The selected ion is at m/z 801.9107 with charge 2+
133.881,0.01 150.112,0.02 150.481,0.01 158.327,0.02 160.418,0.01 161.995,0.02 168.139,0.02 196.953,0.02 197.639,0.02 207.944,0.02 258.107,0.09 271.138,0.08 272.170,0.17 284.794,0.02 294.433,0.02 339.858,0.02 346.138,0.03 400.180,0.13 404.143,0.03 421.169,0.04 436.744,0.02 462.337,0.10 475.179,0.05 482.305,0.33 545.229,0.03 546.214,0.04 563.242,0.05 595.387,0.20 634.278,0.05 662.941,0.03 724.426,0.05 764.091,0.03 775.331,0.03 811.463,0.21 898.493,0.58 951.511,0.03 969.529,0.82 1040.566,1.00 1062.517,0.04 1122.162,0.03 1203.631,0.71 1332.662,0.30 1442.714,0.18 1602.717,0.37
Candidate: AAQEYAASSELPIPR
Probability correct: 99%
Precursor error: +1.2 ppm; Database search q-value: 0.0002; Order not fixed by the main ion series: A1-Q3, P12-I13, P14-R15
Marked peaks: 272.17 y2; 482.31 y4; 595.39 y5; 724.43 y6; 811.46 y7; 898.49 y8; 969.53 y9; 1040.57 y10; 1203.63 y11; 1332.66 y12; 271.14 b3; 400.18 b4; 563.24 b5; 634.28 b6; 951.51 y9-H2O; 1442.71 y13-H2O; 545.23 b5-H2O; 546.21 b5-NH3; 258.11 internal QE; 421.17 internal QEY

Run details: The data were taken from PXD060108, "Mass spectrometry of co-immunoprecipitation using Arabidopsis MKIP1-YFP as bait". The specimen is from Arabidopsis thaliana. Soluble leaf proteins immunoprecipitated with anti-YFP µMACS beads; TCA precipitation, microwave trypsin digestion, optional Phoenix cleanup; nanoAcquity C18 90-min gradient, Q Exactive DDA top12 HCD; MaxQuant. The sample: strain: Col-0; extract: anti-YFP co-immunoprecipitate. Digestion enzyme: trypsin. The instrument used was Q Exactive. The peak lists were processed by MaxQuant, which moves fragments of known charge to their 1+ m/z.